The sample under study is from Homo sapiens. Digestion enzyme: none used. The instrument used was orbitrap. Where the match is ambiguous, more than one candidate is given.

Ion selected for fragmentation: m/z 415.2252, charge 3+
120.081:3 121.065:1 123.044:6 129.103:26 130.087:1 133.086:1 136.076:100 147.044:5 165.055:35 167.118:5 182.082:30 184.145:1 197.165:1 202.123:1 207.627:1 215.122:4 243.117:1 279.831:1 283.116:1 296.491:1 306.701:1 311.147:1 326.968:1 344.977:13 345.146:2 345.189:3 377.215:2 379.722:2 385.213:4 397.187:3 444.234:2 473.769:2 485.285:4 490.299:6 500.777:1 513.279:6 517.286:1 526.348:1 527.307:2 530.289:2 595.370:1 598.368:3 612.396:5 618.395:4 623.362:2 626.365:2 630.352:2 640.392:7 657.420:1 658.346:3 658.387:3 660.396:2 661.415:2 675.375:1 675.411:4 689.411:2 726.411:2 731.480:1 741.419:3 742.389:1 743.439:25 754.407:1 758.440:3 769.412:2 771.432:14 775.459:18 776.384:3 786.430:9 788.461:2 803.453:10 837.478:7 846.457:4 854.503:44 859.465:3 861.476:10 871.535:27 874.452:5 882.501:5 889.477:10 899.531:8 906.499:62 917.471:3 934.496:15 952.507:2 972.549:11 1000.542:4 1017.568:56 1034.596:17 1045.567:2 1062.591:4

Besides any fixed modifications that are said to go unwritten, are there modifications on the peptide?
Modifications to report: none.

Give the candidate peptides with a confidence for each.
KMNKRQLYY [99%]

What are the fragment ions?
- 136.076: imm(Y)
- 182.082: y1
- 243.117: b2-NH3
- 345.146: y2
- 385.213: b6-NH3(2+)
- 526.348: int. KRQL
- 527.307: int. NKRQ
- 530.289: int. MNKR
- 658.387: b5
- 742.389: y5
- 769.412: b6-NH3
- 786.430: b6
- 871.535: a7
- 882.501: b7-NH3
- 899.531: b7
- 1034.596: a8
- 1045.567: b8-NH3
- 1062.591: b8

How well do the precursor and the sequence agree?
The deviation from the calculated m/z of 415.2254 is -0.4 ppm.

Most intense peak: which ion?
m/z 136.076 is labelled imm(Y), which refers to the immonium ion of tyrosine.

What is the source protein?
Signal peptidase complex catalytic subunit SEC11C (SEC11C, Q9BY50), residues 24 to 32.